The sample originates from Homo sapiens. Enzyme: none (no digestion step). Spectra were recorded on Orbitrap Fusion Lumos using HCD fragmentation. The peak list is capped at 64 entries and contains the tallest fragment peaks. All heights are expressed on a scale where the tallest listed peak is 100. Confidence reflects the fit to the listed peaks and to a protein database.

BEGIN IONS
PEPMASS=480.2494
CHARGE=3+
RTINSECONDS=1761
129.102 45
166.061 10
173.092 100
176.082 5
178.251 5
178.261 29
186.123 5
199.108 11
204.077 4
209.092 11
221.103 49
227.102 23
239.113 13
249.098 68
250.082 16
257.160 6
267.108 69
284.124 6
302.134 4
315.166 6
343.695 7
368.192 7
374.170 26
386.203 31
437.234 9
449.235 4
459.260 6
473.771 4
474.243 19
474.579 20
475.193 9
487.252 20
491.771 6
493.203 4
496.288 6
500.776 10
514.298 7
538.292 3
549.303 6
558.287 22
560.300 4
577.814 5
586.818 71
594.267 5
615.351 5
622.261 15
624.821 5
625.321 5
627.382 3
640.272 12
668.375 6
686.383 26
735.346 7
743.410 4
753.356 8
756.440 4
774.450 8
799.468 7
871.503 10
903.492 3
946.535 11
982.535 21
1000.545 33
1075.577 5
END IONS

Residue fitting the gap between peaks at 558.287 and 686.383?
That is a gap of 128.096, so it matches lysine (K) (residue mass 128.095).

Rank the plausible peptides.
EHPEFLKAGKEPG [near certain, 99%]

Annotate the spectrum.
y2 at 173.092, y3 at 302.134, y5 at 487.252, y6 at 558.287, y7 at 686.383, y7++ at 343.695, y8 at 799.468, y9 at 946.535, y9++ at 473.771, y10 at 1075.577, y10++ at 538.292, y11++ at 586.818, y12+++ at 437.234, b2 at 267.108, b4 at 493.203, b5 at 640.272, b6 at 753.356, y3-H2O at 284.124, y7-H2O at 668.375, y11-H2O++ at 577.814, b2-H2O at 249.098, b4-H2O at 475.193, b5-H2O at 622.261, b6-H2O at 735.346, b10-H2O++ at 560.300, b11-H2O++ at 624.821, a2 at 239.113, parent-H2O+++ at 474.243, int GK at 186.123, int PE-CO at 199.108, int PE-H2O at 209.092, int PE at 227.102, int KAG at 257.160, int GKE at 315.166, int PEF at 374.170, int AGKE at 386.203, int PEFLK at 615.351, parent-H2O+++ isotope at 474.579, b11-H2O++ isotope at 625.321